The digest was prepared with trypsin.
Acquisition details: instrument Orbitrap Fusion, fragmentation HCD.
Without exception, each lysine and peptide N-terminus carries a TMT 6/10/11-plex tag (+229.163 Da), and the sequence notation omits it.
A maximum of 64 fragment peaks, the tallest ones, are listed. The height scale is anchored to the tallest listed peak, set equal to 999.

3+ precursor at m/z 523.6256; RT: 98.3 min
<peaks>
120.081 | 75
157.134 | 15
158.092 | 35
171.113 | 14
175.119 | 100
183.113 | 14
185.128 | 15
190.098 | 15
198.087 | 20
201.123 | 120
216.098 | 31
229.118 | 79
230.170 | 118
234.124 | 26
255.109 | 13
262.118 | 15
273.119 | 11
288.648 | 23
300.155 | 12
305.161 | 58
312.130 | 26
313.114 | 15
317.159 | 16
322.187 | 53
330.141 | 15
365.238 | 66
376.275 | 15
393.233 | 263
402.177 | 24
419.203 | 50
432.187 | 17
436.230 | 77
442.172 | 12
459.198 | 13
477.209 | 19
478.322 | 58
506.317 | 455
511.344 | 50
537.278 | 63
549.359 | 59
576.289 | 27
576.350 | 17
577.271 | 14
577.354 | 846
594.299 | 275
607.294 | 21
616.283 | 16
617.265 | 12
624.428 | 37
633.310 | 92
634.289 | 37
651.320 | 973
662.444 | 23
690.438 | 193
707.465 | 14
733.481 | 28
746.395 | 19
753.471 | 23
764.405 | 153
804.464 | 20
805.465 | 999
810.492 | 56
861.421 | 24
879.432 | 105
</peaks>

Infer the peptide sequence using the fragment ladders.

The precursor, m/z 523.6256 with charge state 3+, has neutral mass 1567.855 Da.

y ions in order from the C-terminus, measured from water plus a proton (19.018):
y1 175.119: +156.101 = R
y2 322.187: +147.068 = F
y3 436.230: +114.043 = N
y4 537.278: +101.048 = T
y5 594.299: +57.021 = G
y6 651.320: +57.021 = G
y7 764.405: +113.085 = L/I
y8 879.432: +115.027 = D
What is left from the last y ion to MH+: 689.43 = a gap that fits C + K(+229.16), after taking off the terminal +229.16 (order open)

From a start of one proton (1.007), the b ions read from the N-terminal end:
b1 393.233: +392.226 = Y with the terminal +229.16
b2 506.317: +113.084 = L/I
b3 577.354: +71.037 = A
b4 690.438: +113.084 = L/I
b5 805.465: +115.027 = D

The peptide assignment is YLALDLGGTNFR, for which the calculated mass is 1567.856 Da. The masses do not tell L from I, so that choice is not read from the ladders.

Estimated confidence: very high, 99%
Marked peaks:
- y(1), 175.119
- y(2), 322.187
- y(3), 436.230
- y(4), 537.278
- y(5), 594.299
- y(6), 651.320
- y(7), 764.405
- y(8), 879.432
- b(1), 393.233
- b(2), 506.317
- b(3), 577.354
- b(4), 690.438
- b(5), 805.465
- y(1)-NH3, 158.092
- y(2)-NH3, 305.161
- y(3)-NH3, 419.203
- y(5)-H2O, 576.289
- y(5)-NH3, 577.271
- y(5)-H2O++, 288.648
- y(6)-H2O, 633.310
- y(6)-NH3, 634.289
- y(6)-H2O++, 317.159
- y(7)-H2O, 746.395
- y(8)-H2O, 861.421
- a(1), 365.238
- a(2), 478.322
- a(3), 549.359
- a(4), 662.444
- internal-LA-CO, 157.134
- internal-LG, 171.113
- internal-LA, 185.128
- internal-TN-H2O, 198.087
- internal-LD-CO, 201.123
- internal-TN, 216.098
- internal-LD, 229.118
- internal-NF-CO, 234.124
- internal-GTN-H2O, 255.109
- internal-NF, 262.118
- internal-GTN, 273.119
- internal-ALD, 300.155
- internal-GGTN, 330.141
- imm. F, 120.081
- cleaved tag, 230.170